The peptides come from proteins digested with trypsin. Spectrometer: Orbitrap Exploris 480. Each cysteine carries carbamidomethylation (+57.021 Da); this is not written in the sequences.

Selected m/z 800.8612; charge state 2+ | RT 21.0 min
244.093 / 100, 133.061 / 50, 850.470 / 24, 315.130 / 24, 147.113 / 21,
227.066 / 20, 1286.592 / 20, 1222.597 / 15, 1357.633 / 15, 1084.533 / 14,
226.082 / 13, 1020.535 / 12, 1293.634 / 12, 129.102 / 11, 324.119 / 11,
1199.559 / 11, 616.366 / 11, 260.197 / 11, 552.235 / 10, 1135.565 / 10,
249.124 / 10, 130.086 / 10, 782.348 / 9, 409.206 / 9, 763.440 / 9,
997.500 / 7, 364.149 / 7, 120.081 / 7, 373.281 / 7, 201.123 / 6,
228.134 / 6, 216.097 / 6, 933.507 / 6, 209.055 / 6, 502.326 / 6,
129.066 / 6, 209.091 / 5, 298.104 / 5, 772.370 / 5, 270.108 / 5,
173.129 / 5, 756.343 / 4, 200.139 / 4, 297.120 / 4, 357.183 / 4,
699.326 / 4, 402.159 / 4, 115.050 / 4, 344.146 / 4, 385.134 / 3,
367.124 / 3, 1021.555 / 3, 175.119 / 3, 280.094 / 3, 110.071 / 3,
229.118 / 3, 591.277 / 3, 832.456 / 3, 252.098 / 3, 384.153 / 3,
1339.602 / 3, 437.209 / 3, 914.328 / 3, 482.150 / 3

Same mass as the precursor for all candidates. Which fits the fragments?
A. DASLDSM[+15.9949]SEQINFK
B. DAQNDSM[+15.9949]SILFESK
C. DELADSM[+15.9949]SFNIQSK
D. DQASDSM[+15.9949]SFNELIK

D, that is, DQASDSM[+15.9949]SFNELIK.

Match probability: 0.99
Marked peaks: b2 at 244.093, y7 at 850.470, b3 at 315.130, y1 at 147.113, b2-NH3 at 227.066, y11 at 1286.592, y11-CH4SO at 1222.597, y12 at 1357.633, y9 at 1084.533, b2-H2O at 226.082, y9-CH4SO at 1020.535, y12-CH4SO at 1293.634, y1-H2O at 129.102, y10 at 1199.559, y5 at 616.366, y2 at 260.197, y10-CH4SO at 1135.565, y1-NH3 at 130.086, y6 at 763.440, y8 at 997.500, Imm-F at 120.081, y3 at 373.281, a2 at 216.097, y8-CH4SO at 933.507, y4 at 502.326, b3-NH3 at 298.104, b3-H2O at 297.120, b4 at 402.159, b4-NH3 at 385.134, y10-H2O++ at 591.277, y7-H2O at 832.456, b4-H2O at 384.153